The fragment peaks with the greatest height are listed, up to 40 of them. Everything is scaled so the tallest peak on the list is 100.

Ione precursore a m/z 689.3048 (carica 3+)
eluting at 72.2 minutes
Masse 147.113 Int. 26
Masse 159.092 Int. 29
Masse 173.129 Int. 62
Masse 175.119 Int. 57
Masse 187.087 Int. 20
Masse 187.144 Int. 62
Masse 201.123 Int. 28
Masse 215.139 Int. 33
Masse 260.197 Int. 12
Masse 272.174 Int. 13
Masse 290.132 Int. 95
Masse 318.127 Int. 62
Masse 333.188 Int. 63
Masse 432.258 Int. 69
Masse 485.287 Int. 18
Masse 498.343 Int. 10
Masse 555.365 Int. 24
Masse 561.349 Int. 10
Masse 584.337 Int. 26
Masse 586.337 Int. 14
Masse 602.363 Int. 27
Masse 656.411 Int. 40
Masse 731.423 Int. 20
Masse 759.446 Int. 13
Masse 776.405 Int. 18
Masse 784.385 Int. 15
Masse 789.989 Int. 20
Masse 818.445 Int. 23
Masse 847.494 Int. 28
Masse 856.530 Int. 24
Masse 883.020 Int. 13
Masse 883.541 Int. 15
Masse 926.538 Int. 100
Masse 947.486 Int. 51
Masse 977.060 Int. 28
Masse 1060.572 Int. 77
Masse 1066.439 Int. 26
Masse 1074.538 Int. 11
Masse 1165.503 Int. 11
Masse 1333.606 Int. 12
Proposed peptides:
  SLDGSGSEPAVCE[Dehydrated]M[Oxidation]CGIVGTR (0.35)
Neutral mass: 2064.893 Da
Peaks accounted for: a2 at 173.129, y1 at 175.119, b2 at 201.123, y3 at 333.188, y4 at 432.258, y6 at 602.363, y10 at 1066.439, y13 at 1333.606

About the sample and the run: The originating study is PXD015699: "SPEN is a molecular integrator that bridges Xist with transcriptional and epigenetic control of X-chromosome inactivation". This sample is of Mus musculus origin. Sample conditions: material: nuclear extract; extract: GFP-trap immunoprecipitate. Proteolysis was carried out with trypsin. Fragmentation by HCD; spectra measured on Q Exactive HF-X.